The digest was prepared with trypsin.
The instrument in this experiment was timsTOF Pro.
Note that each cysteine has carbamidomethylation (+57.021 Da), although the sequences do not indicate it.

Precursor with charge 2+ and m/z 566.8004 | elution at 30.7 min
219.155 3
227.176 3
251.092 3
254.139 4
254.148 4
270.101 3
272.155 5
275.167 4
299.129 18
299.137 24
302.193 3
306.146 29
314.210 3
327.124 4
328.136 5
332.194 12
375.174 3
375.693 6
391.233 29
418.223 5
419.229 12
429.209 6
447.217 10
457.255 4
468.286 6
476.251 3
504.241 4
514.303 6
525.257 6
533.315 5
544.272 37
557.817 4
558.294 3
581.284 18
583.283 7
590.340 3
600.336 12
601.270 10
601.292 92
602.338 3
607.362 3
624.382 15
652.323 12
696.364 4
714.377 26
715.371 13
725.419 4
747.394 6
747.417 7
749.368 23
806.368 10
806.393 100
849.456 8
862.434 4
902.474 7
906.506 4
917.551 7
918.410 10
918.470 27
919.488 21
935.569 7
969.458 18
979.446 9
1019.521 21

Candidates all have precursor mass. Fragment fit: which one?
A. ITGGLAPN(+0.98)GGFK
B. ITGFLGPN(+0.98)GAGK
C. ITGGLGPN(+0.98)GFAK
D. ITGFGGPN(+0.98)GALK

The answer is ITGFLGPN(+0.98)GAGK, option B. In terms of matched b and y ions, the counts are 3 for A, 10 for B, 3 for C and 7 for D.

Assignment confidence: 99%
Marked peaks: {"b3-H2O": 254.148, "b3": 272.155, "y3": 275.167, "internal TGF": 306.146, "y4": 332.194, "a4": 391.233, "b4": 419.229, "y5": 447.217, "b5-H2O": 514.303, "y6": 544.272, "precursor-NH3^2": 558.294, "y7": 601.292, "y8": 714.377, "y10": 918.470, "b11-NH3": 969.458, "y11": 1019.521}